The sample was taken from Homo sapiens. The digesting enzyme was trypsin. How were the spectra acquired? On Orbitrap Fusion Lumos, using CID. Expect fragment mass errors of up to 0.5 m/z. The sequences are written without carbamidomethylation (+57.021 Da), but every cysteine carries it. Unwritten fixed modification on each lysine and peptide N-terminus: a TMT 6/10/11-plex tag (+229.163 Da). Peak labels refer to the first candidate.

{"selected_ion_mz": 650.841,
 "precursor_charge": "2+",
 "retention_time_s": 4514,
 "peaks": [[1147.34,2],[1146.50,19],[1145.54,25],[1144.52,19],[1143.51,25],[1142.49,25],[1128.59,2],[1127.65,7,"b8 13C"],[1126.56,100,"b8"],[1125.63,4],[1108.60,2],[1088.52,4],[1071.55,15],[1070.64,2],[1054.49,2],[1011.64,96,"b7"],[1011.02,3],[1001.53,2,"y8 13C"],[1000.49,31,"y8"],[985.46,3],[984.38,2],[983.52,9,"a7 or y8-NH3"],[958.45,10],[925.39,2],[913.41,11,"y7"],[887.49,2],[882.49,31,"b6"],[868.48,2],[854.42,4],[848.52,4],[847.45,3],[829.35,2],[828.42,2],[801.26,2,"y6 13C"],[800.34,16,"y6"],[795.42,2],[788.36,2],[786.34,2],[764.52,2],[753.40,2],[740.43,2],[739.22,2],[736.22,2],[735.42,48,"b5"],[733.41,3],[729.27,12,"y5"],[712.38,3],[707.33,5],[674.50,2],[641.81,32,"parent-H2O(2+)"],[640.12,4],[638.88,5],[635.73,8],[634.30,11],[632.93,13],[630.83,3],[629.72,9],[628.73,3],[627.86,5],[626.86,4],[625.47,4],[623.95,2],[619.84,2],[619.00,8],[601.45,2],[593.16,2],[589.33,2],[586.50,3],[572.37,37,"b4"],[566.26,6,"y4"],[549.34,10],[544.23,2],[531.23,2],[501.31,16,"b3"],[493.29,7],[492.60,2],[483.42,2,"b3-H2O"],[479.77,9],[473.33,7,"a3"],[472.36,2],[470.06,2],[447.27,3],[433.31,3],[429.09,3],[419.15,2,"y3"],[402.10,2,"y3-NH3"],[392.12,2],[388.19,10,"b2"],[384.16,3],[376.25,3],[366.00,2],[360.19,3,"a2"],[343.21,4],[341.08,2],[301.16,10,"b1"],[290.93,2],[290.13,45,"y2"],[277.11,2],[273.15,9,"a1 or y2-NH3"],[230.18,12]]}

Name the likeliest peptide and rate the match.
ASLAYFEDR (99%)

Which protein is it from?
Tyrosine-protein kinase ITK/TSK (ITK, Q08881), residues 36 to 44.